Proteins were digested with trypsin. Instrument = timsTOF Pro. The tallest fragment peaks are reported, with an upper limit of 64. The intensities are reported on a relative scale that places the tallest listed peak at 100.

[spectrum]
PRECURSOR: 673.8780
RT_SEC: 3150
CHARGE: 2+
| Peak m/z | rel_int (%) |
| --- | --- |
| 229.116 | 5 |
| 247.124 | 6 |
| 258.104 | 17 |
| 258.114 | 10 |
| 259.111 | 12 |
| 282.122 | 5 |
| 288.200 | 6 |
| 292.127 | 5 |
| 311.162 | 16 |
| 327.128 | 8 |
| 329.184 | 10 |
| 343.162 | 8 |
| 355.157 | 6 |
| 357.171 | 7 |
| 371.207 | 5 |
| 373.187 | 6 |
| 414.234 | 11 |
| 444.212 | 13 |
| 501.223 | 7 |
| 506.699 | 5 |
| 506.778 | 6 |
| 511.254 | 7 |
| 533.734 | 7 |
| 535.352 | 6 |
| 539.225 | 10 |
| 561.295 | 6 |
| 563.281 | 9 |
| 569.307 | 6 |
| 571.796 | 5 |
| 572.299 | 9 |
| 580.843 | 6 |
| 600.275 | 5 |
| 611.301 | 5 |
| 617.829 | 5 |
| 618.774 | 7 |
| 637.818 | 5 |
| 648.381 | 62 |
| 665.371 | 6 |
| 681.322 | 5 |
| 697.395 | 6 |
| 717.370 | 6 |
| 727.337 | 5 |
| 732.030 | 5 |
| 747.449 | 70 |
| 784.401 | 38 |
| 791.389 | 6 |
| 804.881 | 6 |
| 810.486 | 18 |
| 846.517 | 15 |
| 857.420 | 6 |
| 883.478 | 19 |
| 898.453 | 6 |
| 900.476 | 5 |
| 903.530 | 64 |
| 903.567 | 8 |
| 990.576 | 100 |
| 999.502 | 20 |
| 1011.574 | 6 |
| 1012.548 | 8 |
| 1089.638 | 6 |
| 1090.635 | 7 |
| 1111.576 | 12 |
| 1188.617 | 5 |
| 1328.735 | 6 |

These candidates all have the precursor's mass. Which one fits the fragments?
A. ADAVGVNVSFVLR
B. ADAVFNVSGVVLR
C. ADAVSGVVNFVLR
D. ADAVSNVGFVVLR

Pick C, ADAVSGVVNFVLR.

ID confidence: almost certain
Interpreted peaks: b3 at 258.10, y2 at 288.20, b4 at 357.17, b5 at 444.21, b6 at 501.22, y11²⁺ at 580.84, y5 at 648.38, p-NH3²⁺ at 665.37, y6 at 747.45, y7 at 846.52, y8 at 903.53, y9 at 990.58, y10 at 1089.64, y10 13C at 1090.64